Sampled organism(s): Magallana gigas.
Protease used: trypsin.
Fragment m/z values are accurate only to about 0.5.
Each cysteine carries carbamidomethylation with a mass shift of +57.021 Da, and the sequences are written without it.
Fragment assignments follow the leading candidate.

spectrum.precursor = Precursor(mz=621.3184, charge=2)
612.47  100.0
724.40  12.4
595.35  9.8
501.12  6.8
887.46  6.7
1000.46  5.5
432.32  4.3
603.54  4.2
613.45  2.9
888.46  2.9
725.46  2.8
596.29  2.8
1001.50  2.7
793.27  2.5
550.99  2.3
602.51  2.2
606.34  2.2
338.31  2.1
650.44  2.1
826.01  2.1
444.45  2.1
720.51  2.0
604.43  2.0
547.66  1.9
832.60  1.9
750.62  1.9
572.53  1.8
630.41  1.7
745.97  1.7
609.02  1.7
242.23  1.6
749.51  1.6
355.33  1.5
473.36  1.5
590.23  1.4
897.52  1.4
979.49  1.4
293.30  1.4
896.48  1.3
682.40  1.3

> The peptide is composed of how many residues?
The peptide is 9 residues long.

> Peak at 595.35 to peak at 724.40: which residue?
gap=129.05; residue=glutamate (E); residue mass=129.04

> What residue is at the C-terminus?
The residue is arginine (R).

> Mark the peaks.
b3-NH3 338.31 | y3 432.32 | y6^2 444.45 | y4 595.35 | y4 iso1 596.29 | precursor-H2O^2 612.47 | y5 724.40 | y5 iso1 725.46 | y6 887.46 | y6 iso1 888.46 | y7 1000.46 | y7 iso1 1001.50

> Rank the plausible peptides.
QILYEYWAR
Match confidence: 0.99